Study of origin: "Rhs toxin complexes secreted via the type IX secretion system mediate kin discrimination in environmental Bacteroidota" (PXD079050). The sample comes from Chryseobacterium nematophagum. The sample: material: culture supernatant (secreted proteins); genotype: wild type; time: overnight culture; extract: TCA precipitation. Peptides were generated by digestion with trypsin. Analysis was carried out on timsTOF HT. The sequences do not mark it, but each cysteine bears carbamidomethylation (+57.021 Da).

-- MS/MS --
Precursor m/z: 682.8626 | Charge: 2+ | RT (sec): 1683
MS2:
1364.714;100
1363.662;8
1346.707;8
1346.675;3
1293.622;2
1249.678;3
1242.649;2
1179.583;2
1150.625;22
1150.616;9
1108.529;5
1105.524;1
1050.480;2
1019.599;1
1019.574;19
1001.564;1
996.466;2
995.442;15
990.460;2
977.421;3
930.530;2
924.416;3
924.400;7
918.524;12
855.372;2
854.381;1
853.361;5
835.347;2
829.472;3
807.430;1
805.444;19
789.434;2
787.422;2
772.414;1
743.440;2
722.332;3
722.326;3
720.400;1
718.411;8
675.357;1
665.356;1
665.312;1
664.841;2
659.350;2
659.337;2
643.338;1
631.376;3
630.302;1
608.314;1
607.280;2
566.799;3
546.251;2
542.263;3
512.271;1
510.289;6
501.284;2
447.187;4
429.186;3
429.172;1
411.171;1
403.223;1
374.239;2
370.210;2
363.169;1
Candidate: DVMTISSKENLK - near certain, 99%
Modified residues: none; Theoretical neutral mass: 1363.7017 Da; Precursor error: +6.5 ppm; Matched intensity: 59%; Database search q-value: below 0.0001; Residues the ladder does not order: K8-E9, L11-K12
Annotated peaks: 374.24 y3; 631.38 y5; 718.41 y6; 805.44 y7; 403.22 y7^2; 918.52 y8; 1019.57 y9; 510.29 y9^2; 1150.62 y10; 1249.68 y11; 447.19 b4; 1105.52 b10; 787.42 y7-18; 1001.56 y9-18; 501.28 y9-18^2; 566.80 y10-18^2; 429.19 b4-18; 542.26 b5-18; 1364.71 precursor
Probably mixed in: ANALAAMNNSMTR, charge 2, m/z 682.83; its peaks: 370.21 b4; 722.33 y6; 853.36 y7; 924.40 y8; 995.44 y9; 1108.53 y10